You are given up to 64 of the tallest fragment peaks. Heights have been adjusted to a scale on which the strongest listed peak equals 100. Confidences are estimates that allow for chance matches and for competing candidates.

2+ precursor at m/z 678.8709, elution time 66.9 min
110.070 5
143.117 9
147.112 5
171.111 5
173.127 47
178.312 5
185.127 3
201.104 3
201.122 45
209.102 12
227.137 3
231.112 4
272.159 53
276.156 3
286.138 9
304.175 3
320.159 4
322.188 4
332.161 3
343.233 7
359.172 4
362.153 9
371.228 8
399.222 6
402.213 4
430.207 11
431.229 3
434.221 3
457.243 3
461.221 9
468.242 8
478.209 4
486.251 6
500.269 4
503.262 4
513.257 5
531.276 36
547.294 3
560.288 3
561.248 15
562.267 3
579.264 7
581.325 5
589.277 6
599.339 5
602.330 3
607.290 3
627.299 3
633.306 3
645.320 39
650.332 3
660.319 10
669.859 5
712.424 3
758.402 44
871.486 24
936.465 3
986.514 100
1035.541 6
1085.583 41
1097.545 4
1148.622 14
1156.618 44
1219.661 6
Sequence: SLAVDLLNPSAEK, confident, 99%
PTMs: none | Mass error: -1.8 ppm | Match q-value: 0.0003
Marked peaks: internal AV-CO = 143.117 | y1 = 147.112 | internal AV = 171.111 | a2 = 173.127 | internal LA = 185.127 | b2 = 201.122 | b3 = 272.159 | y2 = 276.156 | internal AVD = 286.138 | a4 = 343.233 | b4 = 371.228 | internal LAVD = 399.222 | y4 = 434.221 | b5-H2O = 468.242 | b5 = 486.251 | y5 = 531.276 | b6-H2O = 581.325 | b6 = 599.339 | y6-H2O = 627.299 | y6 = 645.320 | parent-H2O 2+ = 669.859 | b7 = 712.424 | y7 = 758.402 | y8 = 871.486 | y9 = 986.514 | y10 = 1085.583 | y11 = 1156.618
Looks chimeric with: HALVDMSTIELK [z=2] - b2 = 209.102 | b3 = 322.188 | y8 = 936.465 | y9 = 1035.541 | y10 = 1148.622 | y11 = 1219.661

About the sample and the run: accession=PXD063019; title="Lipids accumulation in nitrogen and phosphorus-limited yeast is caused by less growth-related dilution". The study's record names Yarrowia lipolytica and Rhodotorula toruloides. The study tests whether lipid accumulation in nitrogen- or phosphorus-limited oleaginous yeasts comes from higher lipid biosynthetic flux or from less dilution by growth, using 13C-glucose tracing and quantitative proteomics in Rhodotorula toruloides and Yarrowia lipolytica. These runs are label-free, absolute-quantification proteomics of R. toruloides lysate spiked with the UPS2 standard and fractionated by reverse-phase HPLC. Cryomilled cells lysed in SDS, reduced, NEM-alkylated, methanol-chloroform precipitated, UPS2 spiked, LysC/trypsin digested, medium-pH reverse-phase fractionated into 24 fractions; label-free DDA on nLC-1200 with Orbitrap Fusion Lumos, 90-min gradient. Experimental condition: strain: IFO0880; material: cells; method: label-free data-dependent acquisition, Orbitrap Fusion Lumos. Digested with trypsin. Fragmentation: HCD.